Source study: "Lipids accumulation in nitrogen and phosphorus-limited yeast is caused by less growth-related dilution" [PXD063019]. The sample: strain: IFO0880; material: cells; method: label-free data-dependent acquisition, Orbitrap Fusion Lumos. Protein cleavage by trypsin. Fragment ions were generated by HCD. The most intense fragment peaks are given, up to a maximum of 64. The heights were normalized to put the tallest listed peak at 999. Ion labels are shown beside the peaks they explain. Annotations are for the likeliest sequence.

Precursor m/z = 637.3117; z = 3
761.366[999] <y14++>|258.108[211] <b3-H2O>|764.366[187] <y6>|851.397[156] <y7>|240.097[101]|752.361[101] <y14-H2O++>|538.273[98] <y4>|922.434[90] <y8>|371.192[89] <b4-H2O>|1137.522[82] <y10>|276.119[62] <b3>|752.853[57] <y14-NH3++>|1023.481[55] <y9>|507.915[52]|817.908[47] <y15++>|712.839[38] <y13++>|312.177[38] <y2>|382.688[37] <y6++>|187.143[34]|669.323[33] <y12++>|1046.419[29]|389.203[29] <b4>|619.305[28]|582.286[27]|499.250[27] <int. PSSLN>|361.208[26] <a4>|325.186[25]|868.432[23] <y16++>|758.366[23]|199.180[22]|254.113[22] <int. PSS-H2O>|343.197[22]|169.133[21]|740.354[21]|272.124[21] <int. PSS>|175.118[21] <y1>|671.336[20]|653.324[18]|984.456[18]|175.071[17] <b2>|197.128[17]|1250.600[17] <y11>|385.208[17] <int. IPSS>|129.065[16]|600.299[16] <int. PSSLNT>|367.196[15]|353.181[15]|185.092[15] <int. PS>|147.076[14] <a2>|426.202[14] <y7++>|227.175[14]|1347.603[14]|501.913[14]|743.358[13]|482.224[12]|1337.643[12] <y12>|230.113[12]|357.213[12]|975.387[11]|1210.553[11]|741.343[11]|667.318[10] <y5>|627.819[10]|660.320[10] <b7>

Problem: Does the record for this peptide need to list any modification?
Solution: The answer is no.

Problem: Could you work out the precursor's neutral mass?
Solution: With 1.00728 as the proton mass, (m/z − 1.00728) × 3 = 1908.913 Da.

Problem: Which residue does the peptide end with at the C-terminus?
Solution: Arginine, written R.

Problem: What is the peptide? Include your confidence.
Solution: SSTIPSSLNTASPEPEHR [99%]

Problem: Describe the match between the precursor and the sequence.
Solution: Theory gives m/z 637.3132; the error is then -2.3 ppm.